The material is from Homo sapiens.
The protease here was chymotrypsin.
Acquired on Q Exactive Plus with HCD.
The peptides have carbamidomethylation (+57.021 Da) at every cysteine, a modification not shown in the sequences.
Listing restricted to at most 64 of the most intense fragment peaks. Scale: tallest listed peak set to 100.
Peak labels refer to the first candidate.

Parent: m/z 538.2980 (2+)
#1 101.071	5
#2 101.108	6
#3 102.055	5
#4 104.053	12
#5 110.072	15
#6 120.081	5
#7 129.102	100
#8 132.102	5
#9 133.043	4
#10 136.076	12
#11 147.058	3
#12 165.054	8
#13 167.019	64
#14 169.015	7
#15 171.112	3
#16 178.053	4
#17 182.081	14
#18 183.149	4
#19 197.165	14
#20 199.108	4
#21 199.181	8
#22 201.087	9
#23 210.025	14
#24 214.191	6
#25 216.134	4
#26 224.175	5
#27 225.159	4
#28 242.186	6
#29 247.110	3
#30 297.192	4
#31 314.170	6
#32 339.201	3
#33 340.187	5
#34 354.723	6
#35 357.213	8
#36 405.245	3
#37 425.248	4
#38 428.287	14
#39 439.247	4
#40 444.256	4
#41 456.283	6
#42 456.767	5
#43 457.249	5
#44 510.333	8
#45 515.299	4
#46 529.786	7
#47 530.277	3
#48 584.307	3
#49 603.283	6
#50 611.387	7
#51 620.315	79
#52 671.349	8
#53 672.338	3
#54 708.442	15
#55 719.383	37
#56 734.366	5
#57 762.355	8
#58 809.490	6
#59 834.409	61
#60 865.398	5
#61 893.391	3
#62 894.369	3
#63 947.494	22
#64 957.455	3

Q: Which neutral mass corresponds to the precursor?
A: 1074.581 Da, obtained as 2 × (m/z − 1.00728).

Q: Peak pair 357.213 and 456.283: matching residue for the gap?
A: The gap comes to 99.070. The residue that fits is valine (V), residue mass 99.068.

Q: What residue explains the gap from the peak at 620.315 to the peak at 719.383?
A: The spacing of 99.068 matches valine (V), whose residue mass is 99.068.

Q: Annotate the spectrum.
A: y1 (182.081) | y5 (620.315) | y6 (719.383) | y7 (834.409) | y8 (947.494) | b2 (242.186) | b3 (357.213) | b4 (456.283) | y5-17 (603.283) | b2-18 (224.175) | b2-17 (225.159) | b3-18 (339.201) | b3-17 (340.187) | a1 (101.108) | a2 (214.191) | a4 (428.287) | precursor-17(2+) (529.786) | imm. Y (136.076)

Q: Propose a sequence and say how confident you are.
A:
  KIDVPANRY - confident

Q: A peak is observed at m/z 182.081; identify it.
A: The signal at m/z 182.081 corresponds to y1, namely the last residue (Y), charge 1+.

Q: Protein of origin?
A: Phenylalanine--tRNA ligase beta subunit (FARSB, Q9NSD9), residues 64 to 72.

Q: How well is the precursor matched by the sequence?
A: The calculated value is m/z 538.2984, and the resulting error is -0.7 ppm.